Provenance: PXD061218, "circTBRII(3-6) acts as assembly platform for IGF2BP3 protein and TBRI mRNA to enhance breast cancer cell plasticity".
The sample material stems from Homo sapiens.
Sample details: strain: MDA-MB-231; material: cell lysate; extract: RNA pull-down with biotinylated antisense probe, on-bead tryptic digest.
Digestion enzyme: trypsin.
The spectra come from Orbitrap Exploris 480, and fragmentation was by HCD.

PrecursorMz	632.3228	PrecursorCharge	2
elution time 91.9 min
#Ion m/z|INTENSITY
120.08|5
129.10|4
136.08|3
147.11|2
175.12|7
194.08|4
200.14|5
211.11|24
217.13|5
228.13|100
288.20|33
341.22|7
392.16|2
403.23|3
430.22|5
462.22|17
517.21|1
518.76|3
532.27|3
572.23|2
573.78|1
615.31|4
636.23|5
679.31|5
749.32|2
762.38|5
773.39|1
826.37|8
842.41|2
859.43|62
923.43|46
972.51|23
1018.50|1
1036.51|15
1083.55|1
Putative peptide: VQLPFM[Oxidation]EDLR (confidence 0.99)
Formula: C56H90N14O17S
Calculated mass: 1262.6329 Da
Matched intensity: 94%
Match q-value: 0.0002
Source protein: X-ray repair cross-complementing protein 5 (XRCC5, P13010)
Stretches of unproven order: V1-Q2
Fragment ions:
120.08	imm. F
175.12	y1
200.14	a2
211.11	b2-NH3
228.13	b2
288.20	y2
341.22	b3
392.16	internal PFM[Oxidation]
403.23	y3
430.22	y7-CH4SO++
462.22	y7++
518.76	y8++
532.27	y4
573.78	y9-H2O++
615.31	y5-CH4SO
636.23	internal PFM[Oxidation]ED
679.31	y5
749.32	internal PFM[Oxidation]EDL
762.38	y6-CH4SO
826.37	y6
859.43	y7-CH4SO
923.43	y7
972.51	y8-CH4SO
1018.50	y8-H2O
1036.51	y8